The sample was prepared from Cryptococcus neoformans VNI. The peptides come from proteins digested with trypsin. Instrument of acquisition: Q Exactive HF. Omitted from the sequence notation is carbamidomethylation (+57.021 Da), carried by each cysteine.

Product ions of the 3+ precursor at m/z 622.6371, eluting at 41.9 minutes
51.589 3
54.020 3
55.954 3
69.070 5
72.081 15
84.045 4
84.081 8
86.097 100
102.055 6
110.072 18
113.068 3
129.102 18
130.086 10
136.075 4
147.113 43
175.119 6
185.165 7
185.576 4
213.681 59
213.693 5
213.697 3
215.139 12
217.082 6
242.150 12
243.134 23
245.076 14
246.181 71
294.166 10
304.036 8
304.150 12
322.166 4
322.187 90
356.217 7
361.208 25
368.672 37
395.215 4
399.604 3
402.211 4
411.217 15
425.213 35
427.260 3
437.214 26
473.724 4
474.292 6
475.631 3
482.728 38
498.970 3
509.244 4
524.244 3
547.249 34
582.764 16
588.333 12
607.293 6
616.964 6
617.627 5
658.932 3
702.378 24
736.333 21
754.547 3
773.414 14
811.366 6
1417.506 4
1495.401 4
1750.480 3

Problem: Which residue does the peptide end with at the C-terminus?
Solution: K, that is, lysine.

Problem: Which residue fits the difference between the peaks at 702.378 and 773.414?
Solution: The gap amounts to 71.036; the matching residue is alanine (A) at residue mass 71.037.

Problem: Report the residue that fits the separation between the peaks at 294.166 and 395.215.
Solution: A residue mass of 101.048, that of threonine (T), matches the observed gap of 101.049.

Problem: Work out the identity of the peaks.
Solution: 72.081 [imm. V]; 84.045 [imm. E-H2O]; 84.081 [imm. K-NH3]; 86.097 [imm. L/I]; 102.055 [imm. E]; 110.072 [imm. H]; 129.102 [y1-H2O]; 130.086 [y1-NH3]; 147.113 [y1]; 215.139 [internal EI-CO]; 217.082 [internal DE-CO]; 243.134 [internal EI]; 245.076 [internal DE]; 246.181 [y2]; 294.166 [b2]; 304.150 [b5++]; 361.208 [y3]; 368.672 [b6++]; 395.215 [b3]; 425.213 [b7++]; 473.724 [b8-H2O++]; 474.292 [y4]; 482.728 [b8++]; 509.244 [y9++]; 547.249 [b9++]; 582.764 [b10++]; 588.333 [y5]; 607.293 [b5]; 616.964 [precursor-NH3+++]; 702.378 [y6]; 736.333 [b6]; 773.414 [y7]

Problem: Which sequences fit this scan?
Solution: HRTPDEIDEANNIDVK
Assignment confidence: 0.99

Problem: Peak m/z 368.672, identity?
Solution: The peak at m/z 368.672 belongs to b6++, i.e. the first 6 residues (HRTPDE), charge 2+.

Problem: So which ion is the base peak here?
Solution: The identity of the m/z 86.097 peak is imm. L/I: the immonium ion of leucine or isoleucine.